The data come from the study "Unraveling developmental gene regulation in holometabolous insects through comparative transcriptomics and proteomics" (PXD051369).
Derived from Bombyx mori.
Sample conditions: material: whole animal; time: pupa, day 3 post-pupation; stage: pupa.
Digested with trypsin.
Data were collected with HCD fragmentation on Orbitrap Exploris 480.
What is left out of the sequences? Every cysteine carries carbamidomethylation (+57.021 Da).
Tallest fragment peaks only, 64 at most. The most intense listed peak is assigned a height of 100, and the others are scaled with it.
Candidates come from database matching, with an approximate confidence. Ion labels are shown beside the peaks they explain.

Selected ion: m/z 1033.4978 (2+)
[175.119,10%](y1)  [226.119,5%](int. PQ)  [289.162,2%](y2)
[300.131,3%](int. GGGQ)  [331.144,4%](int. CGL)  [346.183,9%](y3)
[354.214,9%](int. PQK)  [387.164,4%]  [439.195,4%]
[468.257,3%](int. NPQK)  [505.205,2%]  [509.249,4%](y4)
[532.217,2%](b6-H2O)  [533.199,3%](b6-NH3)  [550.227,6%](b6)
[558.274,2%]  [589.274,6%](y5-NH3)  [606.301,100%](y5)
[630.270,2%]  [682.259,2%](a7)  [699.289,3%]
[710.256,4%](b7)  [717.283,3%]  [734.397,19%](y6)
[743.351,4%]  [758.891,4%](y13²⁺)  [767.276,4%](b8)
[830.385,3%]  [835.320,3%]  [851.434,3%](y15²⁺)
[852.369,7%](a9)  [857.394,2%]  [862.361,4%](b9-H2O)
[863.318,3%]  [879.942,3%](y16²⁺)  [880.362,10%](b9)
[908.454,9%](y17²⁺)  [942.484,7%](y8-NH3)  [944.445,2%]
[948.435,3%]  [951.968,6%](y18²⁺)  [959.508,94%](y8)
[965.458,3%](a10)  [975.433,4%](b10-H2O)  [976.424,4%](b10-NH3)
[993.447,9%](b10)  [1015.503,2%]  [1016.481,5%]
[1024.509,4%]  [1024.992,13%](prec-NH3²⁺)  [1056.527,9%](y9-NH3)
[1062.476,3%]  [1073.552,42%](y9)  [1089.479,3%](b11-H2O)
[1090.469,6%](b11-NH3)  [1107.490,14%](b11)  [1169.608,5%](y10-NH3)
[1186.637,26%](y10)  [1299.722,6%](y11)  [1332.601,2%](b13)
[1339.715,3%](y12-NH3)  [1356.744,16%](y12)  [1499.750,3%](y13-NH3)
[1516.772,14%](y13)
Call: YSGGGQCGLLNPQKPYGNR
Conf.: firm
PTMs: only the fixed ones; Mass error: +0.5 ppm; Order not fixed by the main ion series: G5-Q6, P12-Q13